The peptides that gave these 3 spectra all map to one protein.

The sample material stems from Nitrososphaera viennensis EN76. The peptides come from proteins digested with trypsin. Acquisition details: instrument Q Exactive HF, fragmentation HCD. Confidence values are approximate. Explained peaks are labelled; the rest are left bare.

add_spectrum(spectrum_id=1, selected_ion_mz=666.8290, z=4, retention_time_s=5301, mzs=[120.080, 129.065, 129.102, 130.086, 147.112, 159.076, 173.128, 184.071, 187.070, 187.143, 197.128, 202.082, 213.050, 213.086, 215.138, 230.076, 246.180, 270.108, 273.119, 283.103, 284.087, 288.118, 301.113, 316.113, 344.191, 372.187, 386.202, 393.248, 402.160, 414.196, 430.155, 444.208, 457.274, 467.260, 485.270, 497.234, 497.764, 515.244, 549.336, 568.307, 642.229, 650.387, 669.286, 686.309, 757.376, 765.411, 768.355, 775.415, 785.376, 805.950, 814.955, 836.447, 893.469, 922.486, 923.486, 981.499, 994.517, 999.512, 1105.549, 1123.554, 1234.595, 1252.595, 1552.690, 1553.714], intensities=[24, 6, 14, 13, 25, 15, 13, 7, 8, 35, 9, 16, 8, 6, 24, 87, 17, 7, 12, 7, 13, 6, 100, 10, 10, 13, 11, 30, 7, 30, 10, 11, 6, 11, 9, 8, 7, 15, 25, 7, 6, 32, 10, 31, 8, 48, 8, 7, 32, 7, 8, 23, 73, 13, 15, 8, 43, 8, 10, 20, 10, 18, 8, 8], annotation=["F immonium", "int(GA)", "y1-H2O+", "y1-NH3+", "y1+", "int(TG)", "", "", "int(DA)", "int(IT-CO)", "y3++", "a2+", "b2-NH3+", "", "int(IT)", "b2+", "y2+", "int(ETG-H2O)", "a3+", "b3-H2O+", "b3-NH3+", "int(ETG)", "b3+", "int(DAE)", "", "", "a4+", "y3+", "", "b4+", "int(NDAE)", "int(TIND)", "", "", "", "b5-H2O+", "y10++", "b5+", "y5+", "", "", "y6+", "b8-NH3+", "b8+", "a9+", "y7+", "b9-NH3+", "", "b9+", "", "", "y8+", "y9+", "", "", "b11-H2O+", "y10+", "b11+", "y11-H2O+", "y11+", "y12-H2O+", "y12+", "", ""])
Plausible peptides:
- NDAITGGGVLTINDAEETGADTGVFVK (99%)

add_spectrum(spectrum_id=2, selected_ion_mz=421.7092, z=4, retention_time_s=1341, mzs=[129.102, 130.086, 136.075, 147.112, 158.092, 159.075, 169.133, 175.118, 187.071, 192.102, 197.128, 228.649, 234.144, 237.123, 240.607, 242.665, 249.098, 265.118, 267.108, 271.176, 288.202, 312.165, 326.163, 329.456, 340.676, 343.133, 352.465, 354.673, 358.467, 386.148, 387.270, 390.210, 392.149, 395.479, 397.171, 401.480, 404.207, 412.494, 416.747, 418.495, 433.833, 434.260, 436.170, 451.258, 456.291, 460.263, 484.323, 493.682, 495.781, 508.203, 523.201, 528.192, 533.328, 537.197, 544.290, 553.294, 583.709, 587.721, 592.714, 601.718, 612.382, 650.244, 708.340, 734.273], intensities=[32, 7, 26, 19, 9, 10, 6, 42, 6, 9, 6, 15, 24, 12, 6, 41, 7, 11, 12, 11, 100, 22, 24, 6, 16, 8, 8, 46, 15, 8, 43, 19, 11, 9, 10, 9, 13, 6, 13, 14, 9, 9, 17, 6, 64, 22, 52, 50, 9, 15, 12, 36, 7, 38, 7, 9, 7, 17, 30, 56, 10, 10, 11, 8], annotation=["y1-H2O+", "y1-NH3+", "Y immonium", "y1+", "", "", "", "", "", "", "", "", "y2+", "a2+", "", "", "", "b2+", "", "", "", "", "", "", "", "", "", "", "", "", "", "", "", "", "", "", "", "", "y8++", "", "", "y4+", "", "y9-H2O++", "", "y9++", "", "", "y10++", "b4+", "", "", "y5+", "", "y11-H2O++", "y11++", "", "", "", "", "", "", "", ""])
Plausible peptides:
- YTDQADASGNKVTVSK (99%)

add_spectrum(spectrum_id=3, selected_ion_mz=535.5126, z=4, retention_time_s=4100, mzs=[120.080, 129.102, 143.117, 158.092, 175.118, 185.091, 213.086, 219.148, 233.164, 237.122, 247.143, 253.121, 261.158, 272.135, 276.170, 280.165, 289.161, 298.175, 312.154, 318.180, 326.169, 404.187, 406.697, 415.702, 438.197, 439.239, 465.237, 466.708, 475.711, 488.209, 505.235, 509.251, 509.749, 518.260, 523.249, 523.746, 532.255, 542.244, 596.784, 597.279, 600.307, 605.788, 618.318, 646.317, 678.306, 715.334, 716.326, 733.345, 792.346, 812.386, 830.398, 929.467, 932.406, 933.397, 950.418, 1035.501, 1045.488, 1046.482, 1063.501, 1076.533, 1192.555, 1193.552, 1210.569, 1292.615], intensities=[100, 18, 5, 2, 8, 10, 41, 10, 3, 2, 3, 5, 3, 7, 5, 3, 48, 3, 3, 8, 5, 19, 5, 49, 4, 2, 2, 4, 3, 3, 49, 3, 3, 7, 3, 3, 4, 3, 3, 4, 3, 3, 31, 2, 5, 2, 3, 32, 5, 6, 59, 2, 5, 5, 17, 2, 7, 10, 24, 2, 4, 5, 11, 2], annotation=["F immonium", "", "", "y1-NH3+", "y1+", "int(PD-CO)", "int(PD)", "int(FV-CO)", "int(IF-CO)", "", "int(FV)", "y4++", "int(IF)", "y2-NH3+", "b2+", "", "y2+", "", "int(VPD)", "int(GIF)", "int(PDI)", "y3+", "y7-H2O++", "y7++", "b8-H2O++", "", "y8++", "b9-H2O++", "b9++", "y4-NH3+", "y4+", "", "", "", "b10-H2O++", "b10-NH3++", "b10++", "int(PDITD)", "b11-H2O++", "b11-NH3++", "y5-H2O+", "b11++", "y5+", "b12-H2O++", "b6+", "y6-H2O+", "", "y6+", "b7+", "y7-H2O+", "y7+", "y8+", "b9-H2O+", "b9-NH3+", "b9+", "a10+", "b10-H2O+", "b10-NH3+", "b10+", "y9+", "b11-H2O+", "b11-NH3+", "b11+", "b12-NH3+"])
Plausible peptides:
- FKETGDNTGIFVPDITDNR (95%)
- KFETGDNTGIFVPDITDNR (5%)
These differ by one swap of neighbours.

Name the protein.
Uncharacterized protein (NVIE_016740, A0A060HS03).

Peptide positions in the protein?
FKETGDNTGIFVPDITDNR (385-403), NDAITGGGVLTINDAEETGADTGVFVK (757-783), YTDQADASGNKVTVSK (942-957).

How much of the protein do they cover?
Covered residues: 62/1202 (5%).